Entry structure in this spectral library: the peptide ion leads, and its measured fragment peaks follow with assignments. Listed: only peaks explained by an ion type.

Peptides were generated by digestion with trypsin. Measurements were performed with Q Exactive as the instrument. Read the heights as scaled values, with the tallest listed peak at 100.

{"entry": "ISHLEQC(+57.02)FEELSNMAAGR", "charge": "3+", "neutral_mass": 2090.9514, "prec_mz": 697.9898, "peaks": [[129.065, 2, "internal-AG"], [133.043, 4, "immonium C(cam)"], [173.129, 2, "a(2)"], [175.120, 7, "y(1)"], [201.123, 3, "b(2)"], [202.084, 2, "internal-SN"], [215.117, 3, "y(2)-NH3"], [215.139, 14, "internal-LE-CO"], [232.140, 4, "y(2)"], [241.081, 4, "internal-EE-H2O"], [243.133, 7, "internal-LE"], [259.092, 14, "internal-EE"], [277.120, 6, "internal-FE"], [286.150, 5, "y(3)-NH3"], [303.177, 20, "y(3)"], [338.182, 10, "b(3)"], [354.687, 3, "b(6)(2+)"], [374.215, 41, "y(4)"], [505.256, 32, "y(5)"], [508.241, 4, "b(8)(2+)"], [563.755, 6, "b(9)-H2O(2+)"], [580.310, 6, "b(5)"], [619.301, 54, "y(6)"], [637.283, 6, "b(10)(2+)"], [706.332, 100, "y(7)"], [802.394, 6, "y(8)-NH3"], [819.414, 37, "y(8)"], [868.393, 18, "b(7)"], [948.457, 20, "y(9)"]]}
How sure: almost certain

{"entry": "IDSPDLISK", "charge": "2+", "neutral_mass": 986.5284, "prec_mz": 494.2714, "peaks": [[129.102, 18, "y(1)-H2O"], [130.087, 3, "y(1)-NH3"], [147.113, 13, "y(1)"], [201.124, 42, "a(2)"], [213.087, 11, "internal-PD"], [216.133, 2, "y(2)-H2O"], [229.118, 66, "b(2)"], [234.145, 27, "y(2)"], [282.108, 4, "internal-DSP-H2O"], [300.120, 19, "internal-DSP"], [316.151, 4, "b(3)"], [326.171, 21, "internal-PDL"], [336.700, 15, "y(6)(2+)"], [347.229, 22, "y(3)"], [380.216, 5, "y(7)(2+)"], [385.206, 6, "a(4)"], [395.193, 5, "b(4)-H2O"], [413.204, 22, "b(4)"], [439.256, 7, "internal-PDLI"], [460.314, 20, "y(4)"], [510.222, 5, "b(5)-H2O"], [526.286, 7, "internal-PDLIS"], [528.229, 15, "b(5)"], [575.343, 14, "y(5)"], [623.303, 5, "b(6)-H2O"], [672.391, 54, "y(6)"], [741.413, 18, "y(7)-H2O"], [759.421, 100, "y(7)"], [856.438, 36, "y(8)-H2O"], [874.452, 50, "y(8)"]]}
How sure: almost certain